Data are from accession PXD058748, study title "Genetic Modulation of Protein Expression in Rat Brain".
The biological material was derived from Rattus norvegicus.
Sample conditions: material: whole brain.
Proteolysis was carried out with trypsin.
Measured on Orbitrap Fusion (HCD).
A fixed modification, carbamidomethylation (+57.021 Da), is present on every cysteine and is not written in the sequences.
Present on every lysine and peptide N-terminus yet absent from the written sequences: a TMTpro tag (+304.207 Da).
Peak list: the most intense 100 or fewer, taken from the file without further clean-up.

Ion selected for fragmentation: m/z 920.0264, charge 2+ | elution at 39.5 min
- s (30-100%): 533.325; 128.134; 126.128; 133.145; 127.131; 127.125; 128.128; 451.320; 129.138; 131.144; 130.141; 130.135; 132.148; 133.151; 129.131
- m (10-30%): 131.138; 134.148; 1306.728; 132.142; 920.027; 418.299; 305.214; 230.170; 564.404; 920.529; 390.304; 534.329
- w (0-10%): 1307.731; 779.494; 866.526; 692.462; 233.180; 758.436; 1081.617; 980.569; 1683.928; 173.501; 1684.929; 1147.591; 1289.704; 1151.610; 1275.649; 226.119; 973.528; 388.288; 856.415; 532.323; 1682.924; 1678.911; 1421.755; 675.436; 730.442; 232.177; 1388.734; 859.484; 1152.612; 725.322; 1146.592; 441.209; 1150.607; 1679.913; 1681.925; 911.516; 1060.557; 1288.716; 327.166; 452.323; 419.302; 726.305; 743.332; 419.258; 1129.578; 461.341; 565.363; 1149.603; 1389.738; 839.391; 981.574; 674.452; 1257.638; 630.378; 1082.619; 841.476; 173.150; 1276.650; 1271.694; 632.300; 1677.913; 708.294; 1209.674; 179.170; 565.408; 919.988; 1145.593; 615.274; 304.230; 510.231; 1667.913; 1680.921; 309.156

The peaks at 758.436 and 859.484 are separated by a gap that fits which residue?
Here the gap is 101.048, a match for threonine (T) with its residue mass of 101.048.

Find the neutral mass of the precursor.
1838.038 Da, obtained as 2 × (m/z − 1.00728).

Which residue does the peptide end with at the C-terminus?
Lysine, i.e. K.

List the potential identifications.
{"LDPQTNSSQIK": "confident, 99%"}

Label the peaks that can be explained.
126.128 reporter, 127.125 reporter, 127.131 reporter, 128.128 reporter, 128.134 reporter, 129.131 reporter, 129.138 reporter, 130.135 reporter, 130.141 reporter, 131.138 reporter, 131.144 reporter, 132.142 reporter, 132.148 reporter, 133.145 reporter, 133.151 reporter, 134.148 reporter, 226.119 PQ internal, 305.214 intact tag, 309.156 PQT-H2O internal, 327.166 PQT internal, 390.304 a1+, 418.299 b1+, 419.302 b1+ isotope, 441.209 PQTN internal, 451.320 y1+, 452.323 y1+ isotope, 533.325 b2+, 534.329 b2+ isotope, 564.404 y2+, 565.408 y2+ isotope, 615.274 PQTNSS internal, 630.378 b3+, 674.452 y3-H2O+, 675.436 y3-NH3+, 692.462 y3+, 730.442 a4+, 758.436 b4+, 779.494 y4+, 841.476 b5-H2O+, 859.484 b5+, 866.526 y5+, 911.516 parent-NH3++, 920.027 parent++, 920.529 parent++ isotope, 973.528 b6+, 980.569 y6+, 981.574 y6+ isotope, 1060.557 b7+, 1081.617 y7+, 1082.619 y7+ isotope, 1129.578 b8-H2O+, 1147.591 b8+, 1209.674 y8+, 1257.638 b9-H2O+, 1275.649 b9+, 1276.650 b9+ isotope, 1288.716 y9-H2O+, 1289.704 y9-NH3+, 1306.728 y9+, 1307.731 y9+ isotope, 1388.734 b10+, 1389.738 b10+ isotope, 1421.755 y10+

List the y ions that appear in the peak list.
y1, y2, y3, y4, y5, y6, y7, y8, y9 and y10.